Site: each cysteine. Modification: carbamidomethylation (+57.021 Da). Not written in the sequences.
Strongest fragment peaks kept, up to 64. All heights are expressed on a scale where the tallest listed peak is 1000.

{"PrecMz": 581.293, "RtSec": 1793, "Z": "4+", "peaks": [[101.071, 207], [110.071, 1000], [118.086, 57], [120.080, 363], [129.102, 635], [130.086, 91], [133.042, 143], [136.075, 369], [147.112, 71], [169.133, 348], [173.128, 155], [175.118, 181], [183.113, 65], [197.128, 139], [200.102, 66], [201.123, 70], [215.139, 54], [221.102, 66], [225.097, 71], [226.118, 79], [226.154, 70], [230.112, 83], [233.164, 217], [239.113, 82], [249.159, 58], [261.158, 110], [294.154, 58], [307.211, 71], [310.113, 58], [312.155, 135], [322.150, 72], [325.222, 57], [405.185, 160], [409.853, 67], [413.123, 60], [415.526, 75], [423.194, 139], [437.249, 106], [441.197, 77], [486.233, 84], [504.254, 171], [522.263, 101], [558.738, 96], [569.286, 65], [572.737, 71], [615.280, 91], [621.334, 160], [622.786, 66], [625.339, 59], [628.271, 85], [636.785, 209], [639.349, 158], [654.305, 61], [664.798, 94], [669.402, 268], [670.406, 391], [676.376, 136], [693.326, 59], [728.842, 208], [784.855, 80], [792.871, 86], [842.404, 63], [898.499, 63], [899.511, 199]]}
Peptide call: KPVDEYKDCHLAQVPSHTVV
Probability: 0.90
Molecular formula: C102H160N28O32S
Matched intensity: 42%
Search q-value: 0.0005
Protein's organism: Homo sapiens
Termini: one end was not made by the enzyme
Residues whose order the peaks leave open: K1-P2, D4-E5, Y6-H10, P15-V19
Explained peaks: 101.071 = Imm-Q, 110.071 = Imm-H, 118.086 = y1, 133.042 = Imm-C(cam), 136.075 = Imm-Y, 226.154 = b2, 307.211 = b3-18, 312.155 = PVD internal, 322.150 = PSH internal, 325.222 = b3, 413.123 = DCH internal, 423.194 = PSHT internal, 437.249 = y4-18, 441.197 = PVDE internal, 486.233 = b12^3+, 522.263 = PSHTV internal, 569.286 = b5, 621.334 = y6-18, 628.271 = b10-17^2+, 636.785 = b10^2+, 639.349 = y6, 693.326 = b11^2+, 728.842 = b12^2+, 792.871 = b13^2+, 842.404 = b14^2+

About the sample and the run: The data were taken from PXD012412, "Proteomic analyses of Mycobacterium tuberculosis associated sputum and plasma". The study covers Mycobacterium tuberculosis and Homo sapiens. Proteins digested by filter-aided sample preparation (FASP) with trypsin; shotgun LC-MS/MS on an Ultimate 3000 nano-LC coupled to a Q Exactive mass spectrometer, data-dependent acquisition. Experimental condition: extract: FASP tryptic digest. The proteins underwent trypsin digestion. MS instrument: Q Exactive | fragmentation: HCD.